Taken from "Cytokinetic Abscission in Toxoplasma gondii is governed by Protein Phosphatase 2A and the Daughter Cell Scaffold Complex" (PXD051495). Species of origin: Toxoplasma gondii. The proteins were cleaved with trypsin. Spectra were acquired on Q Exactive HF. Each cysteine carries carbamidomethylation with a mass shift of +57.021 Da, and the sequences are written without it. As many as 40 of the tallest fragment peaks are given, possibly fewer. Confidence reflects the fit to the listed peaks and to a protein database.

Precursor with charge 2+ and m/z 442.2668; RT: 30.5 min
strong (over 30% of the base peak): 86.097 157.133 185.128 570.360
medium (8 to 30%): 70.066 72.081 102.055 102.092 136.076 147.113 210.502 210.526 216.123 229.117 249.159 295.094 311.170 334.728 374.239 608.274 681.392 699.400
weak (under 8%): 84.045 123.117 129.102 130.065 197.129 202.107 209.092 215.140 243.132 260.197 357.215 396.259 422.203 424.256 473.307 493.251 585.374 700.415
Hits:
  ALEPVNLK (prob. 99%)
Molecular formula: C40H70N10O12
Mass error: +1.8 ppm
Share of listed intensity explained: 68%
Bond coverage: 6 of 7
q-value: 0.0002
Peak labels:
70.066,immonium P
72.081,immonium V
84.045,immonium E-H2O
86.097,immonium L/I
102.055,immonium E
129.102,y1-H2O
147.113,y1
157.133,a2
185.128,b2
197.129,int. PV
215.140,int. LE-CO
243.132,int. LE
260.197,y2
311.170,int. PVN
357.215,y3-NH3
374.239,y3
424.256,int. PVNL
473.307,y4
570.360,y5
681.392,y6-H2O
699.400,y6